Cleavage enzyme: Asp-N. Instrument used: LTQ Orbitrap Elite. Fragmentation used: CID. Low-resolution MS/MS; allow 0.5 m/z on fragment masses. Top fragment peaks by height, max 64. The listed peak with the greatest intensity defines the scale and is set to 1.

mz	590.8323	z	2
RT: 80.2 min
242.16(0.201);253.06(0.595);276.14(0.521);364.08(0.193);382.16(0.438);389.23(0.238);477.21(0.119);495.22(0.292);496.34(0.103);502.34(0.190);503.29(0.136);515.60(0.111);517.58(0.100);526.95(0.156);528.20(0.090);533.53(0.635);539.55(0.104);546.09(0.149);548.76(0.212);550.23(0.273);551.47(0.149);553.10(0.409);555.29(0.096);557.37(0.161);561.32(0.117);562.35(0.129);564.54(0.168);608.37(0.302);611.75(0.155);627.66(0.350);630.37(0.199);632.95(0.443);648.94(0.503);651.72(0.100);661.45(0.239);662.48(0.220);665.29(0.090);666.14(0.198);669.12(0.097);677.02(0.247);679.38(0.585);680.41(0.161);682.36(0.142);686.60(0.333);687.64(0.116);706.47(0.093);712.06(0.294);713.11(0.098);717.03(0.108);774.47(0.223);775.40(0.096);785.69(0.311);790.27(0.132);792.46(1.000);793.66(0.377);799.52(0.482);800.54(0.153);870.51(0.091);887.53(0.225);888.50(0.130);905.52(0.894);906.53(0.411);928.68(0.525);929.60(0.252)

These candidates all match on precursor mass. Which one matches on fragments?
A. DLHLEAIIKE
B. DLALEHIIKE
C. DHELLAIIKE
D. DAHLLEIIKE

Answer: C
Matched b and y fragment ions: 10 for A, 9 for B, 15 for C and 9 for D.

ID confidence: confident
Assigned peaks:
276.14 → y2
389.23 → y3
502.34 → y4
686.60 → y6
799.52 → y7
928.68 → y8
533.53 → y9 2+
253.06 → b2
382.16 → b3
495.22 → b4
608.37 → b5
679.38 → b6
792.46 → b7
905.52 → b8
364.08 → b3-H2O
477.21 → b4-H2O
774.47 → b7-H2O
887.53 → b8-H2O
496.34 → b4 isotope
680.41 → b6 isotope
687.64 → y6 isotope
775.40 → b7-H2O isotope
800.54 → y7 isotope
888.50 → b8-H2O isotope
906.53 → b8 isotope
929.60 → y8 isotope